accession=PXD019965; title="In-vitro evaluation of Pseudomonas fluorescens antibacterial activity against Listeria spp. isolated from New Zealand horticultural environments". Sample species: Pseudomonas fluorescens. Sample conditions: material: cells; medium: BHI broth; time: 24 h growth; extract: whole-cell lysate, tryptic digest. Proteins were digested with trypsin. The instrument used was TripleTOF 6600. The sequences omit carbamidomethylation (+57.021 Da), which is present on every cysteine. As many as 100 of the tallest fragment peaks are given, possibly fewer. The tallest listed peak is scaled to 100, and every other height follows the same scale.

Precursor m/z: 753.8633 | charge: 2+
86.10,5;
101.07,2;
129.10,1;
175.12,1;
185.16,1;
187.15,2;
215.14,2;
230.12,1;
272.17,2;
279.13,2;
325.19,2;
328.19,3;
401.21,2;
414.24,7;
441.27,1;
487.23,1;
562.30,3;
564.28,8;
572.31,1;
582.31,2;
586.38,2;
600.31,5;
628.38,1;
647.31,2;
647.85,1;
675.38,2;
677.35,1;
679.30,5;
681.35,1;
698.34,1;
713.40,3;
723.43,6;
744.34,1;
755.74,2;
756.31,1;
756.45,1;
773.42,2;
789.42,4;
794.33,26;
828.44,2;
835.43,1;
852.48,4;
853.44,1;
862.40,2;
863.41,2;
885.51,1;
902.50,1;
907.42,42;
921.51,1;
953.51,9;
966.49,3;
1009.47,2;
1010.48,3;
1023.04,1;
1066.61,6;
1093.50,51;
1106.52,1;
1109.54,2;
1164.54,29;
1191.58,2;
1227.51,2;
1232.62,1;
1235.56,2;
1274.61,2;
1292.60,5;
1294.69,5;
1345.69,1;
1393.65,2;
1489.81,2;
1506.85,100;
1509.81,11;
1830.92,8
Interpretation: ITQAWLDDYEPR
How sure: 99%
Monoisotopic mass: 1505.7151 Da | Share of listed intensity explained: 49% | Backbone bonds with an ion: 10 of 11 | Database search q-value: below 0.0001 | Precursor neutral mass: 1505.712 Da
Explained peaks: 86.10 [imm(L/I)], 101.07 [imm(Q)], 187.15 [a2+], 215.14 [b2+], 272.17 [y2+], 325.19 [b3-H2O+], 401.21 [y3+], 414.24 [b4+], 487.23 [int. TQAW], 564.28 [y4+], 582.31 [b5-H2O+], 600.31 [b5+], 679.30 [y5+], 713.40 [b6+], 794.33 [y6+], 828.44 [b7+], 907.42 [y7+], 1093.50 [y8+], 1106.52 [b9+], 1164.54 [y9+], 1235.56 [b10+], 1292.60 [y10+], 1393.65 [y11+]
Looks chimeric with: IVDLLTEHAAAVVR, 2+, precursor 753.93. Ions: 328.19 [b3+], 441.27 [b4+], 723.43 [y7+], 921.51 [b8+], 953.51 [y9+]